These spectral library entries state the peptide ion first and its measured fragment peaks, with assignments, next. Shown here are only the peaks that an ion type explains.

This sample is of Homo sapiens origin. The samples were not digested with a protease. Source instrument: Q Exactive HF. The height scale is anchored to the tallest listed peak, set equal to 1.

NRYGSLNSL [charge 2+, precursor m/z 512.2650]
#1 86.097 [1.00] immonium L/I
#2 691.352 [0.50] b6
#3 219.134 [0.45] y2
#4 132.102 [0.31] y1
#5 578.267 [0.31] b5
#6 136.076 [0.29] immonium Y
#7 87.056 [0.24] a1
#8 805.392 [0.23] b7
#9 254.125 [0.20] b2-NH3
#10 271.152 [0.17] b2
Probability: 99%

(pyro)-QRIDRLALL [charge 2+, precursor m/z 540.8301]
#1 1080.653 [1.00] p
#2 86.097 [0.41] immonium L/I
#3 819.449 [0.26] b7-NH3
#4 748.408 [0.13] b6-NH3
#5 813.522 [0.11] y7
#6 496.252 [0.10] b4
#7 585.409 [0.10] y5
#8 268.141 [0.09] b2
#9 932.530 [0.09] b8-NH3
#10 132.102 [0.08] y1
#11 635.326 [0.05] b5-NH3
#12 245.187 [0.05] y2
#13 700.437 [0.04] y6
#14 240.146 [0.02] a2
#15 185.129 [0.02] int(LA)
#16 112.087 [0.01] immonium R-NH3
#17 157.134 [0.01] int(LA-CO)
#18 475.284 [0.01] b8²⁺
Probability: 99%